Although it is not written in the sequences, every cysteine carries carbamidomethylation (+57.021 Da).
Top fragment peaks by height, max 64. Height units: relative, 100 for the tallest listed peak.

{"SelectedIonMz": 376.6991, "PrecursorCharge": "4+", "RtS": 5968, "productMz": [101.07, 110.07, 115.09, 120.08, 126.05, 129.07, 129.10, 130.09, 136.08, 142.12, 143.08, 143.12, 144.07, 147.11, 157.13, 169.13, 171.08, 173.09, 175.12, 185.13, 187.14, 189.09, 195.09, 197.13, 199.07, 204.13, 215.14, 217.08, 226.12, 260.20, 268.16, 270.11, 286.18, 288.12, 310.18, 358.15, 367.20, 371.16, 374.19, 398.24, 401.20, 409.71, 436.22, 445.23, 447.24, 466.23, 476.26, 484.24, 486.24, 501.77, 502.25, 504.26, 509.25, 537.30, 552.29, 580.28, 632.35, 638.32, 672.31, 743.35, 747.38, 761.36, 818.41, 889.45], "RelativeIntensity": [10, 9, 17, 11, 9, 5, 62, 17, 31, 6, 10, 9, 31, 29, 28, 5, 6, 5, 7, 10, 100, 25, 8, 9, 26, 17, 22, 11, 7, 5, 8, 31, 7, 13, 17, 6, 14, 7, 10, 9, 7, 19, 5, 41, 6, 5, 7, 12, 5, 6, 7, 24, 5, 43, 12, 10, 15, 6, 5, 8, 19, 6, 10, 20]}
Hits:
* DTALTIAADKGHYK | 0.99
Modified residues: none
Theoretical neutral mass: 1502.7729 Da
Explained intensity: 74%
Bonds covered: 12 of 13
Observed mass: 1502.767 Da
What each peak is: 147.11 = y(1), 310.18 = y(2), 447.24 = y(3), 504.26 = y(4), 632.35 = y(5), 747.38 = y(6), 374.19 = y(6) 2+, 818.41 = y(7), 409.71 = y(7) 2+, 889.45 = y(8), 445.23 = y(8) 2+, 501.77 = y(9) 2+, 552.29 = y(10) 2+, 217.08 = b(2), 288.12 = b(3), 401.20 = b(4), 502.25 = b(5), 129.10 = y(1)-H2O, 130.09 = y(1)-NH3, 486.24 = y(4)-H2O, 436.22 = y(8)-H2O 2+, 199.07 = b(2)-H2O, 270.11 = b(3)-H2O, 484.24 = b(5)-H2O, 189.09 = a(2), 115.09 = int(AA-CO), 143.08 = int(AA), 157.13 = int(AL-CO), 173.09 = int(TA), 185.13 = int(AL), 187.14 = int(LT-CO), 195.09 = int(GH), 197.13 = int(LT-H2O), 215.14 = int(LT), 268.16 = int(TAL-H2O), 286.18 = int(TAL), 110.07 = imm. H, 136.08 = imm. Y

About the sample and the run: This one is from Homo sapiens. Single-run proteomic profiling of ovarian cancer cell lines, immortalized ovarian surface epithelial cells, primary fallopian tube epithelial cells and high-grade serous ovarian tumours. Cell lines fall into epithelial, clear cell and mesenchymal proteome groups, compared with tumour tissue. Experimental condition: material: cell line; strain: PEO1. enzyme=trypsin. Fragmentation type: HCD.